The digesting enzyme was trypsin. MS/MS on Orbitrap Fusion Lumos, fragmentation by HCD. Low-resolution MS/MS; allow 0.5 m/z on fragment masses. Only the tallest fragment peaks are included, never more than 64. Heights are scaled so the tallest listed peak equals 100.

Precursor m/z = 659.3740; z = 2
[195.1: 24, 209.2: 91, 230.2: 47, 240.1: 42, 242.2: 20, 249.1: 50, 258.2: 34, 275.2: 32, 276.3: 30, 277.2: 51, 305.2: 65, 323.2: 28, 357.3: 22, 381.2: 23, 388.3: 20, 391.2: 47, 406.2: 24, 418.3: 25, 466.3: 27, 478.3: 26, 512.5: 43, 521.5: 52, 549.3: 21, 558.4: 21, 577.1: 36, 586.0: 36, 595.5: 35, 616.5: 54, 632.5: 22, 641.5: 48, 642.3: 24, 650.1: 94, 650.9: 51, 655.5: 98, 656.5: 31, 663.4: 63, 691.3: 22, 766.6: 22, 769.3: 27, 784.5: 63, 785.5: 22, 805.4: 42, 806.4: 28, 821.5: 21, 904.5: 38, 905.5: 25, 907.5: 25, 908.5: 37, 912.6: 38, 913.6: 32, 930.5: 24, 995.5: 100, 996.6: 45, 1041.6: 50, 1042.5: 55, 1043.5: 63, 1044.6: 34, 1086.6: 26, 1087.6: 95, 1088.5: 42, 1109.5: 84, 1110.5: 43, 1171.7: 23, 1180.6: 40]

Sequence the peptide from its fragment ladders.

At charge 2+, a precursor m/z of 659.3740 gives a neutral mass of 1316.733 Da.

Reading the y ions from the C-terminus, with water plus a proton (19.018) as the start:
y2 275.2: +256.2 = a gap consistent with K/Q + K/Q
y3 388.3: +113.1 = L/I
y5 558.4: +170.1 = a gap that fits A + V, or G + L/I (order open)
y6 655.5: +97.1 = P
y7 784.5: +129.0 = E
y8 912.6: +128.1 = K/Q
y9 1041.6: +129.0 = E
The last y ion falls 276.1 short of MH+, which corresponds to a gap that fits E + F, or E + M(+15.99), or L/I + Y (order open)

The b ladder begins at 1.007 (a proton) and is read from the N-terminus:
b2 277.2: +276.2 = a gap that fits E + F, or E + M(+15.99), or L/I + Y (order open)
b3 406.2: +129.0 = E
b5 663.4: +257.2 = a gap that fits A + W, or E + K/Q, or R + T (order open)
b 930.5: +267.1 = a gap that this step does not resolve
b 1043.5: +113.0 = L/I
b 1171.7: +128.2 = K/Q
From the end of the b ladder to the whole peptide (MH+, less water): 128.0 = K/Q

Putting the steps together: (276.2 Da)E(K/Q)EP(170.1 Da)L(K/Q)(K/Q). This is not a full sequence. Any L could be I.

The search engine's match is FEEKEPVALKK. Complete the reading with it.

276.2 = FE (calculated 276.111)
170.1 = VA (calculated 170.106)
The peptide's calculated mass is 1316.734 Da.

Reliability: secure, 99%
Annotated peaks: a2 at 249.1, y2 at 275.2, b2 at 277.2, y3 at 388.3, b3 at 406.2, y9^2 at 521.5, y5 at 558.4, y10^2 at 586.0, precursor-18^2 at 650.1, y6 at 655.5, y6 iso1 at 656.5, b5 at 663.4, y7-18 at 766.6, y7 at 784.5, y7 iso1 at 785.5, y8 at 912.6, b8 at 930.5, y9 at 1041.6, b9 at 1043.5, b9 iso1 at 1044.6, b10 at 1171.7